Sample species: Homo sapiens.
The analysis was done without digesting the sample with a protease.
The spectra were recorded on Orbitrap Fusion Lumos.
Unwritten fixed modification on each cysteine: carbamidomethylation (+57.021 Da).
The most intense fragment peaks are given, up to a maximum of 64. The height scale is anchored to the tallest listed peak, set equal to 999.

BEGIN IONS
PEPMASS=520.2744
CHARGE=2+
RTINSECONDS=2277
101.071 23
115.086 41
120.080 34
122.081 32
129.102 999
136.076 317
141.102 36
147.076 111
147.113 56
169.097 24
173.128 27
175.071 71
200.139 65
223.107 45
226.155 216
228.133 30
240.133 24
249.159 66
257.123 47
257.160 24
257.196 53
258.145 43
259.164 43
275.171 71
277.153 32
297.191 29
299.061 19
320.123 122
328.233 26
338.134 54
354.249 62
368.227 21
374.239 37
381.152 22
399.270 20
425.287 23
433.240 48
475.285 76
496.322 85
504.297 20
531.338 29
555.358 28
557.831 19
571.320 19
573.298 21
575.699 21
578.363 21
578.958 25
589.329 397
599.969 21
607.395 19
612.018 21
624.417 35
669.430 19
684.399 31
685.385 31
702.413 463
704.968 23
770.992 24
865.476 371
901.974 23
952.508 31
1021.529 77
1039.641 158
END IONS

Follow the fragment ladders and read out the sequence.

The precursor m/z of 520.2744 at charge 2+ translates to a neutral mass of 1038.534 Da.

y ladder from the C-terminus, baseline water + proton = 19.018:
y1 147.113: +128.095 = K
y2 275.171: +128.058 = Q
y3 374.239: +99.068 = V
y4 475.285: +101.046 = T
y5 589.329: +114.044 = N
y6 702.413: +113.084 = L/I
y7 865.476: +163.063 = Y
y8 952.508: +87.032 = S
From the last y ion up to MH+: 87.03 = S

We read the b series from the N-terminus, starting from a proton (1.007):
b2 175.071: +174.064 = possibly S + S
b3 338.134: +163.063 = Y

For the matched peptide, SSYLNTVQK, the calculated mass is 1038.535 Da. These steps cannot tell L from I.

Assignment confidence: firm, 99%
Peak labels: 101.071 is imm. Q, 129.102 is y1-H2O, 136.076 is imm. Y, 147.076 is a2, 147.113 is y1, 175.071 is b2, 200.139 is internal-LN-CO, 228.133 is internal-LN, 249.159 is internal-YL-CO, 257.160 is y2-H2O, 258.145 is y2-NH3, 275.171 is y2, 277.153 is internal-YL, 320.123 is b3-H2O, 338.134 is b3, 374.239 is y3, 433.240 is y7^2, 475.285 is y4, 571.320 is y5-H2O, 589.329 is y5, 684.399 is y6-H2O, 685.385 is y6-NH3, 702.413 is y6, 865.476 is y7, 952.508 is y8